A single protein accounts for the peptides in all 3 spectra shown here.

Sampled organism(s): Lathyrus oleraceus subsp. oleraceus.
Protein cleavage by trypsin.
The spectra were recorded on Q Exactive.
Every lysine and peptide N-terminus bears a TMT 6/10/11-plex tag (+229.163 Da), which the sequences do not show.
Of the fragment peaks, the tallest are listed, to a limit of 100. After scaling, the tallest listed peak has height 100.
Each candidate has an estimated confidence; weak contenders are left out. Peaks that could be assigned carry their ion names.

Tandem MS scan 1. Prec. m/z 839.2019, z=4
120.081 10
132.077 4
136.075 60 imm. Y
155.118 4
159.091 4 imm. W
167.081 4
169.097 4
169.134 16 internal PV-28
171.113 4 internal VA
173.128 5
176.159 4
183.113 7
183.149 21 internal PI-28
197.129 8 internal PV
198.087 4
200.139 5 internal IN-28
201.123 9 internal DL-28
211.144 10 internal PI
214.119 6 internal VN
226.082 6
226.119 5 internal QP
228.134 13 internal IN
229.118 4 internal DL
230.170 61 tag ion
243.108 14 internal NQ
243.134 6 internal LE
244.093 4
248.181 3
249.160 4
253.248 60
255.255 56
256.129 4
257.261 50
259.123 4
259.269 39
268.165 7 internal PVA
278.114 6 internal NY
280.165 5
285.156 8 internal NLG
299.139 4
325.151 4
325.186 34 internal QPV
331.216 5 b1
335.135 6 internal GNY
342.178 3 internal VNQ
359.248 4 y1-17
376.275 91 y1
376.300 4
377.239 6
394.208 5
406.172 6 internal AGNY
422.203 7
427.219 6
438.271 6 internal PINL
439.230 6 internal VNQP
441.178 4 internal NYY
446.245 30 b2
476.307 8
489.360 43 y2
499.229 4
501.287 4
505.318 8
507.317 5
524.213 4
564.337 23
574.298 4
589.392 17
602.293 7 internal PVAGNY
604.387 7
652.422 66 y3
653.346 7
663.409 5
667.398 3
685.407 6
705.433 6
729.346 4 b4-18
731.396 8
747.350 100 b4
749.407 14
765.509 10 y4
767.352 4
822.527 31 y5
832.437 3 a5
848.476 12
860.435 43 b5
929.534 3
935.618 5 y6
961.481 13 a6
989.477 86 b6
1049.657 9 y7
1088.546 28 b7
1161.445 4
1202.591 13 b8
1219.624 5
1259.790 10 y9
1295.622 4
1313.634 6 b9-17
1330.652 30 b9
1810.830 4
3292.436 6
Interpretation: TDWDLEVNQPVAGNYYPINLGIYIK
P(correct): 0.99

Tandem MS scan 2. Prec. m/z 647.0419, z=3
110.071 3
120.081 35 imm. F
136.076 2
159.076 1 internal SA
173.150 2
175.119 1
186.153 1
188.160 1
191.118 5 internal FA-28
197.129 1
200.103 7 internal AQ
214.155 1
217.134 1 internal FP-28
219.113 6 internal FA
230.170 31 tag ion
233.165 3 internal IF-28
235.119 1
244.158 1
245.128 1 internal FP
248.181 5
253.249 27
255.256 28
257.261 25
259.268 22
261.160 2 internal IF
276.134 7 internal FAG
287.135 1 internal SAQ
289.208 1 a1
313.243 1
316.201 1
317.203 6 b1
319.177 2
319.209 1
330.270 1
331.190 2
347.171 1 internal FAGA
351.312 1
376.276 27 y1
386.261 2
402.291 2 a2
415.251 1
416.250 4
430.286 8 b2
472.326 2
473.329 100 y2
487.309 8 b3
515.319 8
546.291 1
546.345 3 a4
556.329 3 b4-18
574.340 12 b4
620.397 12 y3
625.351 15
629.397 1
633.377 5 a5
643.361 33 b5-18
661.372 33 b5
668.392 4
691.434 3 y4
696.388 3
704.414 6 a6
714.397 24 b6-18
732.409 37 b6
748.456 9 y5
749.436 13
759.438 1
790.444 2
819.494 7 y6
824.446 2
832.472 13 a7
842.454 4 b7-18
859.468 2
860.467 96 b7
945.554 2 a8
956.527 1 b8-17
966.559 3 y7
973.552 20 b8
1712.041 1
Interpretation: SLGSSAQIFAGAFPK
P(correct): 0.99

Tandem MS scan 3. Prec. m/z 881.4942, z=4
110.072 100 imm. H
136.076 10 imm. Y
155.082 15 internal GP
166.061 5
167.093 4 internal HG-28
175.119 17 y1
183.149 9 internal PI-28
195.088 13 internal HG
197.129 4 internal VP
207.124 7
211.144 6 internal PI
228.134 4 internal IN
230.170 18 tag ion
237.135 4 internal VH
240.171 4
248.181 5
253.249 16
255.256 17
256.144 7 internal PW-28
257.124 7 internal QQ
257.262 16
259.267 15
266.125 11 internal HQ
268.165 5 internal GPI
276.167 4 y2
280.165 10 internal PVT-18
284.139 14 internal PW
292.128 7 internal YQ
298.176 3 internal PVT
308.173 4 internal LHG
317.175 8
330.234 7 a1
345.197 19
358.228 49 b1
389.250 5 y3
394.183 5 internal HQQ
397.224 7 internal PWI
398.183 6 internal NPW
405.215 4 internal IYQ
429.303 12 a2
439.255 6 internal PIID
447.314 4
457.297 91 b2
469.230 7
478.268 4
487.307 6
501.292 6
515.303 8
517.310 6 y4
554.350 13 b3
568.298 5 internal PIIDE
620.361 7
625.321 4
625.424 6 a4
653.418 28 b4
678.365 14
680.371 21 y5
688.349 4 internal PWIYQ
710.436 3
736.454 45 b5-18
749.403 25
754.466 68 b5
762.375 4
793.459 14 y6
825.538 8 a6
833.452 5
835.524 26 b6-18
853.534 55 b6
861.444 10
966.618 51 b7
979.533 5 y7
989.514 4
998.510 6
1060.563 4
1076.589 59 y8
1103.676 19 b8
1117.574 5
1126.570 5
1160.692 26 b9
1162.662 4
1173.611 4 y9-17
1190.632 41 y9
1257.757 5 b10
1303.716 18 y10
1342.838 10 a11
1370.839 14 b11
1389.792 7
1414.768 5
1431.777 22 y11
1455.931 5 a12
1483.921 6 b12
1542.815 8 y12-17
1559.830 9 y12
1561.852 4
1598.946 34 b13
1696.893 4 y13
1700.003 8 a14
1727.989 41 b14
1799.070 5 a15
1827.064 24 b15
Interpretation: QVPVTVLHGPIIDEVHQQINPWIYQITR
P(correct): 0.99

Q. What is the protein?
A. Alpha-mannosidase (KIW84_033128, A0A9D4XW30, Pisum sativum).

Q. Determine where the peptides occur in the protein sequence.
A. SLGSSAQIFAGAFPK (217-231), QVPVTVLHGPIIDEVHQQINPWIYQITR (665-692), TDWDLEVNQPVAGNYYPINLGIYIK (751-775).

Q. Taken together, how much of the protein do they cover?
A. 68/1015 residues (7%).